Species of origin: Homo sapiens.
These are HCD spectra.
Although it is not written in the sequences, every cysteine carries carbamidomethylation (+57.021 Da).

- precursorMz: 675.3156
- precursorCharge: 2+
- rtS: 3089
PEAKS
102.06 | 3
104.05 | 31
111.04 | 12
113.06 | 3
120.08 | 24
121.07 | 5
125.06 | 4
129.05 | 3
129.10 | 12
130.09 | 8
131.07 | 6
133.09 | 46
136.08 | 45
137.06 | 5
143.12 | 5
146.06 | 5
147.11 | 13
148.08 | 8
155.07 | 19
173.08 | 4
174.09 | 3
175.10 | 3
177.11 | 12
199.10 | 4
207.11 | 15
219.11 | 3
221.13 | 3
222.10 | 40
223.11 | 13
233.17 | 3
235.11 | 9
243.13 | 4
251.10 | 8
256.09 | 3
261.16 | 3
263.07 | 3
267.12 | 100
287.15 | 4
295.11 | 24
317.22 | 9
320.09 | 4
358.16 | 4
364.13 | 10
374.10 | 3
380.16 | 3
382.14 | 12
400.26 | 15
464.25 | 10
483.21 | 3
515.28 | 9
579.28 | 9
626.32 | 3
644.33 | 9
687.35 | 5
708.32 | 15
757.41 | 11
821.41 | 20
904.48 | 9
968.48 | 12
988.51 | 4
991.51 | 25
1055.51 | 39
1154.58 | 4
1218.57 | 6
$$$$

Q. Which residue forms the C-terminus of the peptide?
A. Residue: lysine (K).

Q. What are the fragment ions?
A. y1 (147.11), y3 (317.22), y4 (464.25), y5 (579.28), y6 (708.32), y7 (821.41), y8 (968.48), y9 (1055.51), y10 (1218.57), b2 (295.11), b3 (382.14), y1-H2O (129.10), y1-NH3 (130.09), y4-CH4SO (400.26), y5-CH4SO (515.28), y6-CH4SO (644.33), y7-CH4SO (757.41), y8-CH4SO (904.48), y9-CH4SO (991.51), y10-CH4SO (1154.58), b3-H2O (364.13), a2 (267.12), internal-SF-CO (207.11), internal-YS-CO (223.11), internal-FL-CO (233.17), internal-SF (235.11), internal-LE (243.13), internal-YS (251.10), internal-FL (261.16), internal-DM(ox) (263.07), internal-DM(ox)G (320.09), internal-LED (358.16), E immonium (102.06), M immonium (104.05), F immonium (120.08), Y immonium (136.08)

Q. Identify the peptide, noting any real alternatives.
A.
* MYSFLEDM(ox)GLK [99%]

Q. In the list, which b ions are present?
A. b2 and b3.

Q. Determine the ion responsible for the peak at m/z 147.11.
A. Identity of m/z 147.11: y1 - the last residue (K), charge 1+.

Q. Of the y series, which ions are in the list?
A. y1, y3, y4, y5, y6, y7, y8, y9 and y10.